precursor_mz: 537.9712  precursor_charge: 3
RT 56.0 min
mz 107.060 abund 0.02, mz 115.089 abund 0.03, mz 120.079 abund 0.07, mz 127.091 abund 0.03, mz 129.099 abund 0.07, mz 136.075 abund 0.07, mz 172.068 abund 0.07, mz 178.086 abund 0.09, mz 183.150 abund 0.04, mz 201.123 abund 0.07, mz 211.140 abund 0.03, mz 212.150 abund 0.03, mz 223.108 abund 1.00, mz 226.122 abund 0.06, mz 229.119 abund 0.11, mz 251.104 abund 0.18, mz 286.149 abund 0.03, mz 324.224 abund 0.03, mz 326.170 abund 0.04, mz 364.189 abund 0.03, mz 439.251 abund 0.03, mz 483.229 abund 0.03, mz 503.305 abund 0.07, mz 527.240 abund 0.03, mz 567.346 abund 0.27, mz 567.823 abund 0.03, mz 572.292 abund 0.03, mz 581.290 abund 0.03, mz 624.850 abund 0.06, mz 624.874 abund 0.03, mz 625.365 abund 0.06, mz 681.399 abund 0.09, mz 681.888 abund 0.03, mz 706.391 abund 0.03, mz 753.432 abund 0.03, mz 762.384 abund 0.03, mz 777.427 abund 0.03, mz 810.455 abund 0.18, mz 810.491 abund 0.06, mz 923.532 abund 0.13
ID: SYIDPIIGHLVWAK - secure, 99%
Modified residues: none
Calculated monoisotopic mass: 1610.8821 Da
Bonds covered: 7 of 13
Order not shown by the fragments: S1-Y2, P5-I6, H9-L10, V11-K14
Fragment ions:
a2 223.108
y10++ 567.346
b2 251.104
y7 810.455
y8 923.532
internal ID 229.119
y12++ 681.399
imm. Y 136.075
y2-NH3 201.123
y4 503.305
y11++ 624.850
internal IDP 326.170
b3 364.189
y6 753.432

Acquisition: The specimen is from Cannabis sativa. The study asks how cadmium and zinc stress affect bast fibre formation in young hemp hypocotyls, and whether silicon protects against them. Plants were grown as control, silicon alone, cadmium, cadmium plus silicon, zinc, and zinc plus silicon, with 4 biological replicates each. Hypocotyl cell wall proteins were extracted in fractions and analysed by proteomics alongside microscopy. About 50 mg hypocotyl lysed (PreOmics iST), homogenized, sequentially extracted into 3 cell wall protein fractions, Bradford quantified, 50 µg digested (iST); nanoLC (Eksigent NanoLC-425) coupled to TripleTOF 6600+. The sample: material: hypocotyl; treatment: cadmium + silicon. The proteins had been digested by trypsin. The peptide ions were fragmented by CID; the mass spectrometer was TripleTOF 6600.